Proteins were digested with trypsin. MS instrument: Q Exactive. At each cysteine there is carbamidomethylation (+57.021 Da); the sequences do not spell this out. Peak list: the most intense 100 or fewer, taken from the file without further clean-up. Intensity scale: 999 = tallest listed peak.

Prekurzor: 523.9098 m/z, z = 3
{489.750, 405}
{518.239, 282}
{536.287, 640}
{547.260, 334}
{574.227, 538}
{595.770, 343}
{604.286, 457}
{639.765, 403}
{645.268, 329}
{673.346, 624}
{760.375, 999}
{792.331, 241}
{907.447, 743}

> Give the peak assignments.
536.287	y4
673.346	y5
760.375	y6
907.447	y7
489.750	y8++
547.260	y9++
604.286	y10++
595.770	y10-NH3++
574.227	b5-H2O
645.268	b6-H2O
792.331	b7-H2O
639.765	b11-H2O++
518.239	prec-NH3+++

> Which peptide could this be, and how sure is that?
QAYNDAFSHFDVR (prob. 99%)